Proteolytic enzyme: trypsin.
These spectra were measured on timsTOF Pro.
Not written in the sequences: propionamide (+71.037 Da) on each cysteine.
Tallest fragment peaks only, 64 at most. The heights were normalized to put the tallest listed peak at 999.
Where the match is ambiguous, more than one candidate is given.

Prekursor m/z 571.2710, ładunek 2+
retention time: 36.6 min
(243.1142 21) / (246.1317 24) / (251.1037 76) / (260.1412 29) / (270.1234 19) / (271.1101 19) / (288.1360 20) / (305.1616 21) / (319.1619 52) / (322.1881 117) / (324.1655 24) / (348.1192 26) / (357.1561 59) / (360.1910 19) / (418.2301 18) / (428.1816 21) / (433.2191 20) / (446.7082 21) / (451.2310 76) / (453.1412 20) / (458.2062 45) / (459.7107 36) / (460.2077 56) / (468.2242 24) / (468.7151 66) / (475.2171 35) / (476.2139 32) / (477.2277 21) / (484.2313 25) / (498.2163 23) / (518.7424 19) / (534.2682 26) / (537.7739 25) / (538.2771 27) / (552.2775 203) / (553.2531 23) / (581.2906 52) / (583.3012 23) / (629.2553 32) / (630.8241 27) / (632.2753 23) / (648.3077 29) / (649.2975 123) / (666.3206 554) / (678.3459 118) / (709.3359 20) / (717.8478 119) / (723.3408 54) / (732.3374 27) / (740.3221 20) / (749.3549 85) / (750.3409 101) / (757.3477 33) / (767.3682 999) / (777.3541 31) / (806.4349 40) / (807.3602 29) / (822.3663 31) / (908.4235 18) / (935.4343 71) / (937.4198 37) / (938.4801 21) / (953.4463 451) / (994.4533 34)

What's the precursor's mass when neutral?
Multiplying (m/z − 1.00728) by 2 gives a neutral mass of 1140.527 Da.

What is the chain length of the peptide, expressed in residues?
Residues: 9.

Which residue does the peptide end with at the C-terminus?
Arginine, R.

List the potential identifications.
STWTNTEFR (0.99)

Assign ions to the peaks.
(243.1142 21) [unassigned] / (246.1317 24) [unassigned] / (251.1037 76) [unassigned] / (260.1412 29) [internal TW-CO] / (270.1234 19) [internal TW-H2O] / (271.1101 19) [unassigned] / (288.1360 20) [internal TW] / (305.1616 21) [y2-NH3] / (319.1619 52) [unassigned] / (322.1881 117) [y2] / (324.1655 24) [unassigned] / (348.1192 26) [unassigned] / (357.1561 59) [b3-H2O] / (360.1910 19) [unassigned] / (418.2301 18) [unassigned] / (428.1816 21) [unassigned] / (433.2191 20) [y3-H2O] / (446.7082 21) [unassigned] / (451.2310 76) [y3] / (453.1412 20) [unassigned] / (458.2062 45) [b4-H2O] / (459.7107 36) [unassigned] / (460.2077 56) [unassigned] / (468.2242 24) [y7-H2O++] / (468.7151 66) [y7-NH3++] / (475.2171 35) [unassigned] / (476.2139 32) [b4] / (477.2277 21) [y7++] / (484.2313 25) [unassigned] / (498.2163 23) [unassigned] / (518.7424 19) [y8-H2O++] / (534.2682 26) [y4-H2O] / (537.7739 25) [unassigned] / (538.2771 27) [unassigned] / (552.2775 203) [y4] / (553.2531 23) [unassigned] / (581.2906 52) [unassigned] / (583.3012 23) [unassigned] / (629.2553 32) [unassigned] / (630.8241 27) [unassigned] / (632.2753 23) [unassigned] / (648.3077 29) [y5-H2O] / (649.2975 123) [y5-NH3] / (666.3206 554) [y5] / (678.3459 118) [unassigned] / (709.3359 20) [unassigned] / (717.8478 119) [unassigned] / (723.3408 54) [unassigned] / (732.3374 27) [unassigned] / (740.3221 20) [unassigned] / (749.3549 85) [y6-H2O] / (750.3409 101) [y6-NH3] / (757.3477 33) [unassigned] / (767.3682 999) [y6] / (777.3541 31) [unassigned] / (806.4349 40) [unassigned] / (807.3602 29) [unassigned] / (822.3663 31) [unassigned] / (908.4235 18) [unassigned] / (935.4343 71) [y7-H2O] / (937.4198 37) [unassigned] / (938.4801 21) [unassigned] / (953.4463 451) [y7] / (994.4533 34) [unassigned]

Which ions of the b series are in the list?
b4.